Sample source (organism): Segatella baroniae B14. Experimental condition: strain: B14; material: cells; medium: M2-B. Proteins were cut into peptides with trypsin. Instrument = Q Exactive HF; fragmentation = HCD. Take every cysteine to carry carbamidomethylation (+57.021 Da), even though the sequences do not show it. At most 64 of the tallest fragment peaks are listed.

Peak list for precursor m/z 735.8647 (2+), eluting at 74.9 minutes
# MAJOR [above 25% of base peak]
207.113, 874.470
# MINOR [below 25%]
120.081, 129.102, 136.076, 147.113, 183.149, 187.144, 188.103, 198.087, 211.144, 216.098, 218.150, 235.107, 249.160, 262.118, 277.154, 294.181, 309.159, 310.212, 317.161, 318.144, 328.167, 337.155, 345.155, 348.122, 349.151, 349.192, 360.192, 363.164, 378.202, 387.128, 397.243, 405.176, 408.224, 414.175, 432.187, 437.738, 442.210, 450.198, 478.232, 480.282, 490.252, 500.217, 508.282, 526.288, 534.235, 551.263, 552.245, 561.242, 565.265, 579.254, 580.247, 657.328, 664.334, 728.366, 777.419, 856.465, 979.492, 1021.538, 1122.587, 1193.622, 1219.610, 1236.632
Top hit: SFNTFPIVSEMAK (99%)
Modifications: none
Matched intensity: 68%
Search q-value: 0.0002
Protein: Peptidyl-dipeptidase Dcp (dcp, D8DSV3)
Position in protein: 257-269
Protein's organism: Segatella baroniae
Precursor neutral mass: 1469.715 Da
Residues the ladder does not order: S1-F2
Peak labels: imm(F) (120.081); y1-H2O (129.102); y1 (147.113); internal PI-CO (183.149); internal NT-CO (188.103); internal NT-H2O (198.087); a2 (207.113); internal PI (211.144); internal NT (216.098); y2 (218.150); b2 (235.107); internal FN (262.118); internal PIV (310.212); internal FNT-H2O (345.155); internal SEM (348.122); b3 (349.151); y3 (349.192); internal FNT (363.164); internal PIVS (397.243); b4-H2O (432.187); y8^2 (437.738); b4 (450.198); y4 (478.232); internal PIVSE (526.288); y5 (565.265); b5-H2O (579.254); internal PIVSEM (657.328); y6 (664.334); y7 (777.419); y8-H2O (856.465); y8 (874.470); y9 (1021.538); y10 (1122.587); y11-NH3 (1219.610); y11 (1236.632)
Another precursor seems to contribute: YITIPCEISFVK [z=2] - b2 (277.154); b3 (378.202); y4 (480.282); y8 (979.492); y10 (1193.622)